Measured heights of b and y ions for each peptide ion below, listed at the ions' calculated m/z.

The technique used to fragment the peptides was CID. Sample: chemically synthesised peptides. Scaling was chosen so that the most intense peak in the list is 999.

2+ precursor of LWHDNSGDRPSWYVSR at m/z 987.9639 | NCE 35
[361.219, 10] = y3+
[437.230, 40] = b3+
[524.283, 30] = y4+
[525.778, 90] = y8++
[552.257, 60] = b4+
[666.299, 20] = b5+
[710.362, 30] = y5+
[712.339, 999] = y12++
[726.326, 20] = b12++
[753.331, 40] = b6+
[769.853, 60] = y13++
[797.394, 30] = y6+
[807.858, 30] = b13++
[810.353, 10] = b7+
[838.382, 40] = y14++
[857.392, 60] = b14++
[894.447, 480] = y7+
[900.908, 30] = b15++
[925.380, 480] = b8+
[931.422, 40] = y15++
[1050.548, 450] = y8+
[1081.481, 140] = b9+
[1222.596, 10] = y10+
[1423.671, 70] = y12+
[1451.645, 20] = b12+
[1614.708, 10] = b13+
[1713.777, 20] = b14+
[1800.809, 20] = b15+

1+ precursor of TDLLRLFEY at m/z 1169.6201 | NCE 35
[599.351, 30] = b5+
[712.435, 10] = b6+
[727.377, 20] = y5+
[840.461, 20] = y6+
[859.504, 30] = b7+
[953.545, 999] = y7+
[988.546, 220] = b8+

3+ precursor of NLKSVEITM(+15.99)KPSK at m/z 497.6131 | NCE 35
[147.113, 20] = y1+
[166.102, 20] = y3++
[228.134, 130] = b2+
[234.145, 20] = y2+
[271.668, 10] = b5++
[303.668, 90] = y5++
[331.198, 160] = y3+
[336.190, 60] = b6++
[354.191, 320] = y6++
[356.229, 120] = b3+
[392.732, 50] = b7++
[410.733, 999] = y7++
[443.261, 190] = b4+
[459.293, 460] = y4+
[475.255, 180] = y8++
[516.773, 30] = b9++
[524.789, 120] = y9++
[542.330, 150] = b5+
[568.305, 519] = y10++
[580.821, 60] = b10++
[606.328, 310] = y5+
[629.347, 70] = b11++
[632.352, 999] = y11++
[671.372, 769] = b6+
[672.863, 380] = b12++
[688.895, 360] = y12++
[707.376, 519] = y6+
[784.456, 230] = b7+
[820.460, 130] = y7+
[885.504, 40] = b8+
[949.502, 20] = y8+
[1032.539, 20] = b9+

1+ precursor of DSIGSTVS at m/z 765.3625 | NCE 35
[393.198, 26] = y4+
[450.219, 38] = y5+
[460.204, 77] = b5+
[561.251, 102] = b6+
[563.304, 128] = y6+
[660.320, 999] = b7+

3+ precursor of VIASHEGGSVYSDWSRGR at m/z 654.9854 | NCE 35
[213.160, 30] = b2+
[284.197, 10] = b3+
[331.180, 120] = y5++
[371.229, 10] = b4+
[508.288, 30] = b5+
[513.741, 10] = y8++
[563.275, 20] = y9++
[606.791, 20] = y10++
[635.302, 50] = y11++
[637.330, 150] = b6+
[661.353, 40] = y5+
[663.813, 220] = y12++
[728.334, 300] = y13++
[788.357, 10] = b15++
[796.864, 290] = y14++
[838.405, 20] = b9+
[840.380, 290] = y15++
[875.898, 999] = y16++
[932.440, 50] = y17++
[937.474, 20] = b10+
[1302.596, 30] = b13+

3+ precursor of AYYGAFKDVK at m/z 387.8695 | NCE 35
[147.113, 20] = y1+
[235.108, 200] = b2+
[246.181, 460] = y2+
[398.171, 20] = b3+
[455.193, 10] = b4+
[458.714, 260] = b8++
[464.250, 999] = y8++
[545.782, 180] = y9++

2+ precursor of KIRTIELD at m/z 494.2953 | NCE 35
[247.129, 100] = y2+
[306.713, 10] = b5++
[371.235, 130] = b6++
[376.171, 10] = y3+
[398.287, 40] = b3+
[427.777, 999] = b7++
[590.303, 10] = y5+
[612.419, 110] = b5+
[741.462, 270] = b6+
[746.404, 80] = y6+
[854.546, 90] = b7+
[859.488, 130] = y7+

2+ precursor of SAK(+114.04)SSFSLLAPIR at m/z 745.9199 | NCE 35
[288.203, 10] = y2+
[341.734, 20] = y6++
[385.256, 979] = y3+
[401.214, 360] = b3+
[456.293, 999] = y4+
[488.246, 130] = b4+
[502.300, 10] = y9++
[518.277, 30] = b9++
[545.816, 40] = y10++
[569.377, 340] = y5+
[575.278, 90] = b5+
[602.322, 20] = b11++
[658.864, 20] = b12++
[666.885, 749] = y11++
[682.461, 200] = y6+
[702.404, 80] = y12++
[722.347, 180] = b6+
[769.493, 300] = y7+
[809.379, 70] = b7+
[916.561, 210] = y8+
[922.463, 200] = b8+
[1003.594, 310] = y9+
[1035.547, 659] = b9+
[1090.625, 749] = y10+
[1106.584, 799] = b10+
[1203.637, 10] = b11+
[1316.721, 70] = b12+

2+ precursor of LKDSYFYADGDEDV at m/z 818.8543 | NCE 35
[242.186, 20] = b2+
[357.213, 30] = b3+
[362.156, 30] = y3+
[444.245, 40] = b4+
[459.224, 20] = b7++
[477.183, 20] = y4+
[534.204, 110] = y5+
[552.256, 20] = b9++
[580.767, 10] = b10++
[607.309, 380] = b5+
[638.280, 60] = b11++
[649.231, 320] = y6+
[702.801, 180] = b12++
[720.268, 699] = y7+
[754.377, 949] = b6+
[760.315, 999] = b13++
[762.312, 30] = y13++
[883.332, 869] = y8+
[917.440, 969] = b7+
[988.477, 809] = b8+
[1030.400, 569] = y9+
[1103.504, 549] = b9+
[1160.526, 70] = b10+
[1193.463, 60] = y10+
[1275.553, 190] = b11+
[1280.495, 30] = y11+
[1395.522, 80] = y12+
[1404.595, 180] = b12+
[1519.622, 20] = b13+

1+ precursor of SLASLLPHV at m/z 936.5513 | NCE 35
[352.198, 999] = y3+
[465.282, 90] = y4+
[472.277, 40] = b5+
[578.366, 30] = y5+
[585.361, 80] = b6+
[665.398, 70] = y6+
[682.413, 20] = b7+
[736.435, 70] = y7+
[819.472, 280] = b8+